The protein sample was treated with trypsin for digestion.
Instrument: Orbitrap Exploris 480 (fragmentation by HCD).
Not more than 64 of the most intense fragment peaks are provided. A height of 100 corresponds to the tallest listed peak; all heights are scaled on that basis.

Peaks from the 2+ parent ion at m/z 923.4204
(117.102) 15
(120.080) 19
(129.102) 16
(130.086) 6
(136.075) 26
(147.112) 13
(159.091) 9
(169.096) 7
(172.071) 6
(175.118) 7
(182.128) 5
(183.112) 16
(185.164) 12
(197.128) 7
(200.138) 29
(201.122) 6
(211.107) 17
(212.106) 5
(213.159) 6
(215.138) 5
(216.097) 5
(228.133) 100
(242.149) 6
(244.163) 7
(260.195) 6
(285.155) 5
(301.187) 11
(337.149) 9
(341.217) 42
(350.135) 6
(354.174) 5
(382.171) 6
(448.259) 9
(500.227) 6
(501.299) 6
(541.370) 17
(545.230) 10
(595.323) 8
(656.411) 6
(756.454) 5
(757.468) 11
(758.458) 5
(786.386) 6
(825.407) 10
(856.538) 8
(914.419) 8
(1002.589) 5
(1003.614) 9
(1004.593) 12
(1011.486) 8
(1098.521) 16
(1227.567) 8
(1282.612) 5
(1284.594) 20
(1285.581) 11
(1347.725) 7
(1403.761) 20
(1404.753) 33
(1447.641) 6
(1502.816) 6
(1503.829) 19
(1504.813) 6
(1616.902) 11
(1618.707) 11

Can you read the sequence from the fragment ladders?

A precursor at m/z 923.4204 with charge 2+ means a neutral mass of 1844.826 Da.

From the C-terminus, the y series, with water plus one proton (19.018) as its origin:
y1 147.112: +128.094 = K
y2 244.163: +97.051 = P
y3 301.187: +57.024 = G
y4 448.259: +147.072 = F
y5 595.323: +147.064 = F
y7 825.407: +230.084 = a gap (could be E + T, in either order)
y8 1011.486: +186.079 = W
y9 1098.521: +87.035 = S
y10 1227.567: +129.046 = E
y11 1284.594: +57.027 = G
y12 1447.641: +163.047 = Y
y14 1618.707: +171.066 = a gap (could be G + N, in either order)
Mass difference, last y ion to MH+: 227.13 = a gap (could be A + R, or L/I + N, or Q + V, in either order)

b ions: N-terminus first, starting mass one proton (1.007):
b2 228.133: +227.126 = a gap (could be A + R, or L/I + N, or Q + V, in either order)
b3 285.155: +57.022 = G

Joining the ladders at b 285.155 and y 1447.641: 114.04 = N

From these steps alone: <227.126>GNYGESW<230.084>FFGPK.

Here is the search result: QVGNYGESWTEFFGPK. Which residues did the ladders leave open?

- QV: calculated 227.127, observed 227.126
- TE: calculated 230.090, observed 230.084
The peptide's calculated mass is 1844.837 Da.

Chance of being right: 0.99
Assignments:
120.080 immonium F
129.102 y1-H2O
130.086 y1-NH3
136.075 immonium Y
147.112 y1
159.091 immonium W
172.071 internal GN
200.138 a2
211.107 b2-NH3
228.133 b2
244.163 y2
285.155 b3
301.187 y3
350.135 internal YGE
382.171 b4-NH3
448.259 y4
545.230 b5-NH3
595.323 y5
825.407 y7
914.419 prec-H2O²⁺
1011.486 y8
1098.521 y9
1227.567 y10
1284.594 y11
1447.641 y12
1618.707 y14